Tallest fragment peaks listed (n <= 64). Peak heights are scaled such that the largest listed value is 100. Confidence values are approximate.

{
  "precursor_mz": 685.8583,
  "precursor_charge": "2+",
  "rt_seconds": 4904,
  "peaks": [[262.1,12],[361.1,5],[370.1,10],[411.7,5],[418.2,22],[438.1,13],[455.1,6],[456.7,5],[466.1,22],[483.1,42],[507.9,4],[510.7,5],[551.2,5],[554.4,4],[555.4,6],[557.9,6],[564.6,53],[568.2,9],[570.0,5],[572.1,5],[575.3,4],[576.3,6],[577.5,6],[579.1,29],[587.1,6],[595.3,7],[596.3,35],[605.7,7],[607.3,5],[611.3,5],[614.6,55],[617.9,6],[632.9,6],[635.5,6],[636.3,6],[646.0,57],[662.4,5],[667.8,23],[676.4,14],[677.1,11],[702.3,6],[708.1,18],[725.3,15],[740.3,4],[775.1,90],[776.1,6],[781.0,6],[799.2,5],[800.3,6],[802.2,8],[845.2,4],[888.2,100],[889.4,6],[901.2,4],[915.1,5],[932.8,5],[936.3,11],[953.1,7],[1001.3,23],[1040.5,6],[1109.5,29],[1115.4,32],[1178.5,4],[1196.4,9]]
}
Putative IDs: {"AALNLLEC[Nethylmaleimide]GVSR": "confident, 99%"}
Molecular formula: C58H99N17O19S
Explained intensity: 68%
Bond coverage: 10 of 11
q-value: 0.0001
Organism: Mus musculus
Measured neutral mass: 1369.702 Da
Residues whose order the peaks leave open: none
Peak annotations:
* 262.1 = y2
* 361.1 = y3
* 370.1 = b4
* 418.2 = y4
* 455.1 = a5
* 466.1 = b5-NH3
* 483.1 = b5
* 568.2 = a6
* 579.1 = b6-NH3
* 596.3 = b6
* 614.6 = y10(2+)
* 646.0 = y5
* 708.1 = b7-NH3
* 725.3 = b7
* 775.1 = y6
* 776.1 = y6 isotope
* 888.2 = y7
* 889.4 = y7 isotope
* 936.3 = b8-NH3
* 1001.3 = y8
* 1109.5 = b10
* 1115.4 = y9
* 1178.5 = b11-H2O
* 1196.4 = b11

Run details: The protein sample was treated with trypsin for digestion. Acquisition: CID on Orbitrap Fusion Lumos. Low-resolution MS/MS; allow 0.5 m/z on fragment masses.